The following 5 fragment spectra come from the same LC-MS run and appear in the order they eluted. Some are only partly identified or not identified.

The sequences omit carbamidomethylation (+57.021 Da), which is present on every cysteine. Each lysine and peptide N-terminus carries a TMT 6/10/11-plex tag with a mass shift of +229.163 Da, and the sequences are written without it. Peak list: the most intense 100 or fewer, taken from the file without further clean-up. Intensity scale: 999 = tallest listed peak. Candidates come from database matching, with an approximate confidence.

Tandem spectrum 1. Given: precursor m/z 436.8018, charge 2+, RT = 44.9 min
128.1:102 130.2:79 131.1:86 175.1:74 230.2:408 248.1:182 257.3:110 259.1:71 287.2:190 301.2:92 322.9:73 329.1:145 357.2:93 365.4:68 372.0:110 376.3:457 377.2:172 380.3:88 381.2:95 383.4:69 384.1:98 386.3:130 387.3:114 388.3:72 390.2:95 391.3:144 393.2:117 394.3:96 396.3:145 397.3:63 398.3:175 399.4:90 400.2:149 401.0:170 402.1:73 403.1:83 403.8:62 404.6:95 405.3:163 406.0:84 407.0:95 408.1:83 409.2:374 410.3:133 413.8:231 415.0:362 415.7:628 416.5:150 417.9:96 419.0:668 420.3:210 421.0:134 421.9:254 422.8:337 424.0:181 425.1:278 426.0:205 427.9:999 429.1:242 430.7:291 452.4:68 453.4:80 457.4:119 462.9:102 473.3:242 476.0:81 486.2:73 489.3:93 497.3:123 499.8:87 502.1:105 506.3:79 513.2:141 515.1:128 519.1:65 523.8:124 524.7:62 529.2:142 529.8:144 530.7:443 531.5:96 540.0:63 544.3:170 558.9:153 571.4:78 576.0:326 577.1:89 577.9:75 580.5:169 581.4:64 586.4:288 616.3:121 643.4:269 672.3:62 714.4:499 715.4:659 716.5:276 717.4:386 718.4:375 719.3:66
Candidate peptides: unassigned
Neutral mass: 871.589 Da

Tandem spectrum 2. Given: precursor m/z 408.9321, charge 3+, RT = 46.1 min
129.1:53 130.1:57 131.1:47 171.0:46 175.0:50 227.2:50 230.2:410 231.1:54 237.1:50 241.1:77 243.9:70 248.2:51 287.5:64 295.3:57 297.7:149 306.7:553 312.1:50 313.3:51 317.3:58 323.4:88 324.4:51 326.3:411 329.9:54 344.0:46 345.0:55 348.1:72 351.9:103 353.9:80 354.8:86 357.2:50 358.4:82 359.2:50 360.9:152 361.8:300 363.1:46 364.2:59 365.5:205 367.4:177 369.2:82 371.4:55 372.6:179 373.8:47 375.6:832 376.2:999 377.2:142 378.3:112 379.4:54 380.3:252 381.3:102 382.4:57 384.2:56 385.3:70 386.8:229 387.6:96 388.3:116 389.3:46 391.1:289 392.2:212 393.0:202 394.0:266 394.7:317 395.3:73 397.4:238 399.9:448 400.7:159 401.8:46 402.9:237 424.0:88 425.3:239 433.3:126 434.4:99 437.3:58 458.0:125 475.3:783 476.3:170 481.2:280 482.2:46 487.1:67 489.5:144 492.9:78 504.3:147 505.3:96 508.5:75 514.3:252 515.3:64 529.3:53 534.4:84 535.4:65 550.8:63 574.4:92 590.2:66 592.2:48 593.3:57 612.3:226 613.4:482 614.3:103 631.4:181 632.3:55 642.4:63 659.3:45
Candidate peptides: {"GGHLGVVK": "fairly confident"}
Monoisotopic mass: 1223.7756 Da
Neutral mass: 1223.774 Da
Explained peaks: 297.7 [b4(2+)], 326.3 [b5(2+)], 375.6 [b6(2+)], 376.2 [y1], 377.2 [y1 iso1], 425.3 [b7(2+)], 475.3 [y2], 476.3 [y2 iso1], 481.2 [b3], 482.2 [b3 iso1], 574.4 [y3], 631.4 [y4], 632.3 [y4 iso1]

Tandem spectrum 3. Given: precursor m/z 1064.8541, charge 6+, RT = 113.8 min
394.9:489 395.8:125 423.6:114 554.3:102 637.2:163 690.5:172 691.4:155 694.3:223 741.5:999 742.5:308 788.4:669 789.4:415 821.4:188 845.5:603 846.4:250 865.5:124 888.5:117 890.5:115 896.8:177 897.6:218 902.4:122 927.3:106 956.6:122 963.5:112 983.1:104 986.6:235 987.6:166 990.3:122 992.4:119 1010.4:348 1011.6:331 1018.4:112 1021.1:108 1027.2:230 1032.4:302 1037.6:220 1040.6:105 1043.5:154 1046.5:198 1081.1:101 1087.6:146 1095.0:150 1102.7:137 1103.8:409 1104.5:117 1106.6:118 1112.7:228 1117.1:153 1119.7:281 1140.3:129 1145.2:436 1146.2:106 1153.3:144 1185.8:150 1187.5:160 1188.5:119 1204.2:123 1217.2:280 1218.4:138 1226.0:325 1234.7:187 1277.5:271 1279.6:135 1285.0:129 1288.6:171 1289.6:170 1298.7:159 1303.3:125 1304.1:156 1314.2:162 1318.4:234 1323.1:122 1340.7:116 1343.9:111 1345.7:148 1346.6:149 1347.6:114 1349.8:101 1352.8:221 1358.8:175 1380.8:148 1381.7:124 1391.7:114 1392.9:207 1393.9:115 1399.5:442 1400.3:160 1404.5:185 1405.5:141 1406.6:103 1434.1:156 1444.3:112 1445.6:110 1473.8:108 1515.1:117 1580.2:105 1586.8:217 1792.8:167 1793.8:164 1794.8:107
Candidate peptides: none found
Neutral mass: 6383.081 Da

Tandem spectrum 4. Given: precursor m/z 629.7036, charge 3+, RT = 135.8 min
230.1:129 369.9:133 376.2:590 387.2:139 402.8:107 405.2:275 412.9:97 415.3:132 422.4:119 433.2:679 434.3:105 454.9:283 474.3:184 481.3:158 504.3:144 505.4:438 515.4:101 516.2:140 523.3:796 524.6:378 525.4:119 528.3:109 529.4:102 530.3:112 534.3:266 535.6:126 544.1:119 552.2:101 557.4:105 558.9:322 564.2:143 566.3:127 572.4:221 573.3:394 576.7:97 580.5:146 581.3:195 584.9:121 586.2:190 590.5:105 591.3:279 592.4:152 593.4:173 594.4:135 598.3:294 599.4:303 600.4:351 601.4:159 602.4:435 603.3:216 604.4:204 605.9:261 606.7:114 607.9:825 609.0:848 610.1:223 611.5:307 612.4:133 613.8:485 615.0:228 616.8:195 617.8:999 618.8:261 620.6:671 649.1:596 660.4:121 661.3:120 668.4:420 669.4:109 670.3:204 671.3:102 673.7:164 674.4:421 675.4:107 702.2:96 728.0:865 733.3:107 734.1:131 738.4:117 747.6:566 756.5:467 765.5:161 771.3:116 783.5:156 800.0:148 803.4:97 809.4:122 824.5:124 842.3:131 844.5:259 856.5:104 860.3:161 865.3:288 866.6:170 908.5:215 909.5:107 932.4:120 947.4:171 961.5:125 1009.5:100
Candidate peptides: {"APLNIAVTGETGTGK": "confident"}
Monoisotopic mass: 1886.0879 Da
Neutral mass: 1886.089 Da
Explained peaks: 376.2 [y1], 433.2 [y2], 434.3 [y2 iso1], 454.9 [b7(2+)], 505.4 [b8(2+)], 534.3 [y3], 591.3 [y4], 598.3 [b10(2+)], 649.1 [b11(2+)], 668.4 [b12-H2O(2+)], 728.0 [b13(2+)], 738.4 [b5], 747.6 [b14-H2O(2+)], 756.5 [b14(2+)], 809.4 [b6], 908.5 [b7], 909.5 [b7 iso1], 1009.5 [b8]

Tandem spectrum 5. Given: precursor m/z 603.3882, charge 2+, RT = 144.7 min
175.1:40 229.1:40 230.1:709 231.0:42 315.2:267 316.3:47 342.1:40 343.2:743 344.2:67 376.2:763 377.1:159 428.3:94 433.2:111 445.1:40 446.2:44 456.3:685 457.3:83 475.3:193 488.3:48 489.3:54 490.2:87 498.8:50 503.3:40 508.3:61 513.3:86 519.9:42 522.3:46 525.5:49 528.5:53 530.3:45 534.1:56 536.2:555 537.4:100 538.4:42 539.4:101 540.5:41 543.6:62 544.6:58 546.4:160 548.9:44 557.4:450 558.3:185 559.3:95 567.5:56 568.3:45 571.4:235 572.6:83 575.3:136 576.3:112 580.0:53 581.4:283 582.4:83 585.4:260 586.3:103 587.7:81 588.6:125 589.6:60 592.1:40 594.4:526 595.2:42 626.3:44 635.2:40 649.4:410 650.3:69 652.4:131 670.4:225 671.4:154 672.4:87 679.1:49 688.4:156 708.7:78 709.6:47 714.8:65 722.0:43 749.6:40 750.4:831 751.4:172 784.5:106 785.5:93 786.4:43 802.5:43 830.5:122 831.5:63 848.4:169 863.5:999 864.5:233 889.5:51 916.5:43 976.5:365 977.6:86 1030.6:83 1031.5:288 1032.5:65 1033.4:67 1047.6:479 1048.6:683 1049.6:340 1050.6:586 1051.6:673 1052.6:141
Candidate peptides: no peptide assigned
Neutral mass: 1204.762 Da

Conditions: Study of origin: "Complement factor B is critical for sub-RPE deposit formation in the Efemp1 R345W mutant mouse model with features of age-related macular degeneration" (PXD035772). The origin of the sample is Mus musculus. The protein sample was treated with trypsin for digestion. The fragmentation method was CID, and the measurements were made on Orbitrap Fusion Lumos. Fragment masses are of low resolution, good to about 0.5 m/z.